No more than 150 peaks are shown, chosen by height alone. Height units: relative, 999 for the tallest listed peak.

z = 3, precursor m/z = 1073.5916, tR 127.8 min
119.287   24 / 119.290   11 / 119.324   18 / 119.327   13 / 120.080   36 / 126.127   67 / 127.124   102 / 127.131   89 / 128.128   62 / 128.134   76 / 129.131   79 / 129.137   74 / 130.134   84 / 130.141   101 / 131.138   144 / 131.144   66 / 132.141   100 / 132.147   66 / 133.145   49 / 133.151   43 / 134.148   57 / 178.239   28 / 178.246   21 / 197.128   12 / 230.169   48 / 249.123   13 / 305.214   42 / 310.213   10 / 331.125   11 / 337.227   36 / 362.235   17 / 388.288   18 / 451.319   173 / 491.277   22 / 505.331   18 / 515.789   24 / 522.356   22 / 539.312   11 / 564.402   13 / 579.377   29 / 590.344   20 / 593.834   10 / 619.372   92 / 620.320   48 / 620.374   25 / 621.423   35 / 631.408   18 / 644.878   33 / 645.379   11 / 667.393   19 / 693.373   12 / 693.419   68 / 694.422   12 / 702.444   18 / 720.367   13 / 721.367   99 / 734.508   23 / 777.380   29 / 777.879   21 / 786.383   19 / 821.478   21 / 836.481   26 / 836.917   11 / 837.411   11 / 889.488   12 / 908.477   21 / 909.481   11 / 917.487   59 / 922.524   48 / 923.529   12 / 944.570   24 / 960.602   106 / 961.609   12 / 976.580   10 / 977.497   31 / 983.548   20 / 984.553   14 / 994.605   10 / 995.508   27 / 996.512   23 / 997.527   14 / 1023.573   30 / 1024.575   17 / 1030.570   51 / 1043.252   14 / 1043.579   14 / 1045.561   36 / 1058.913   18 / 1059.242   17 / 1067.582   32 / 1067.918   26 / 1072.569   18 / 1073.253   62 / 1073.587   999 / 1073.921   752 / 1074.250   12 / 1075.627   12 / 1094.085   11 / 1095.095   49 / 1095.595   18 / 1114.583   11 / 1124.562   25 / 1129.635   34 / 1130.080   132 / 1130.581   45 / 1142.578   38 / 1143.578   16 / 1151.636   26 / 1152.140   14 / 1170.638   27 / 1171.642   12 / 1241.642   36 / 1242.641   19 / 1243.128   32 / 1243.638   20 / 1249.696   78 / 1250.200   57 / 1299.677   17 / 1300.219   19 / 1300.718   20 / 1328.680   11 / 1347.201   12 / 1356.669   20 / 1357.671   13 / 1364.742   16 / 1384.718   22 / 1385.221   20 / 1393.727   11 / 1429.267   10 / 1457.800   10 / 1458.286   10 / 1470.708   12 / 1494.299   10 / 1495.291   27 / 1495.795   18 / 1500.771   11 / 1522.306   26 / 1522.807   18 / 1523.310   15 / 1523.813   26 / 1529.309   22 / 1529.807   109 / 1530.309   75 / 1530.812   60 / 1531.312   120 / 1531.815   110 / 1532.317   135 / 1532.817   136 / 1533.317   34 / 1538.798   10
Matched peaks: 1073.587 = p^3+, 1073.921 = p^3+ iso1, 451.319 = y1, 131.138 = tag reporter, 1130.080 = b19^2+, 960.602 = y6, 127.124 = tag reporter, 130.141 = tag reporter, 132.141 = tag reporter, 721.367 = b4, 127.131 = tag reporter, 130.134 = tag reporter, 129.131 = tag reporter, 1249.696 = y21^2+, 128.134 = tag reporter, 129.137 = tag reporter, 126.127 = tag reporter, 131.144 = tag reporter, 132.147 = tag reporter, 128.128 = tag reporter, 917.487 = b6, 1250.200 = y21^2+ iso1, 134.148 = tag reporter, 1030.570 = b7, 1095.095 = y18^2+, 133.145 = tag reporter, 620.320 = b3, 1130.581 = b19^2+ iso1, 133.151 = tag reporter, 305.214 = intact tag, 1045.561 = y17^2+, 621.423 = y3, 1129.635 = b8, 644.878 = y9^2+, 1067.582 = p-H2O^3+, 1151.636 = y19^2+, 1067.918 = p-H2O^3+ iso1, 734.508 = y4, 491.277 = b2, 1384.718 = b24^2+, 1300.718 = y22^2+ iso1, 1385.221 = b24^2+ iso1, 1300.219 = y22^2+, 1095.595 = y18^2+ iso1, 1299.677 = b22^2+, 362.235 = b1, 1364.742 = y23^2+, 1152.140 = y19^2+ iso1, 564.402 = y2, 889.488 = a6, 961.609 = y6 iso1, 693.373 = a4, 1075.627 = y7, 197.128 = int PV, 1074.250 = p^3+ iso2, 645.379 = y9^2+ iso1, 1457.800 = b12, 1429.267 = y24^2+, 310.213 = int PVI
Sequence: [TMTpro]-GEETPVIVGSALC[Carbamidomethyl]ALEGRDPELGLK[TMTpro] (confident)
Calculated monoisotopic mass: 3217.7514 Da
Bond coverage: 15 of 24
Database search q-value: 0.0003
Source protein: Elongation factor Tu, mitochondrial (TUFM, P49411)
Residues: 213-237
Taxon: Homo sapiens
Precursor neutral mass: 3217.753 Da

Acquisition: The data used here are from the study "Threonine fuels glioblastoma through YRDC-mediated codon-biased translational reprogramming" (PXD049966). In terms of species, the sample is from Homo sapiens. Recorded for this sample: strain: GSC456; material: glioblastoma stem cells; health: glioblastoma; fraction: 04. Enzyme used for proteolysis: trypsin. Run on Orbitrap Fusion Lumos, fragmented with HCD.